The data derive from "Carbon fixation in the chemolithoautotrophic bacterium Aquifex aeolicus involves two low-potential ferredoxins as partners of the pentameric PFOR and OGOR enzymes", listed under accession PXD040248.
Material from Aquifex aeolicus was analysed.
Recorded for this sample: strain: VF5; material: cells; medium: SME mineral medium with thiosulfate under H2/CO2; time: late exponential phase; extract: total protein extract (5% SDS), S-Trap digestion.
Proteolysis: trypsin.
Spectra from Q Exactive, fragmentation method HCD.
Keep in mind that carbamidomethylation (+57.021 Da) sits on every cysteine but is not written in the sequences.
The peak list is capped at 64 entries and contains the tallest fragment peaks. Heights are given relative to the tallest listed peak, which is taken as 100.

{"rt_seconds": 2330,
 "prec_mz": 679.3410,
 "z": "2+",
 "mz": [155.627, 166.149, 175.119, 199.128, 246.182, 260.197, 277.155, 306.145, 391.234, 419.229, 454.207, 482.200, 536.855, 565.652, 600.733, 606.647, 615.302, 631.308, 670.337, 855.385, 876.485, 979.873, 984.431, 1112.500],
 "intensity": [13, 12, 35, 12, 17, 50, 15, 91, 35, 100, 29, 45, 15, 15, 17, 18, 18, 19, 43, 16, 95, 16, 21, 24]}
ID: EGGTHPLYEQVK
Conf.: fairly high, 90%
Mods: none
Precursor mass error: +0.0 ppm
Matched intensity: 40%
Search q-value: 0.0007
From protein: Cysteine--tRNA ligase (cysS, O67163)
Protein's organism: Aquifex aeolicus
Residues the ladder does not order: E1-H5, P6-Y8, V11-K12
Labelled peaks: 246.18 [y2] | 876.49 [y7] | 482.20 [b5] | 855.39 [b8] | 984.43 [b9] | 1112.50 [b10] | 454.21 [a5] | 670.34 [precursor-H2O++] | 631.31 [int PLYEQ]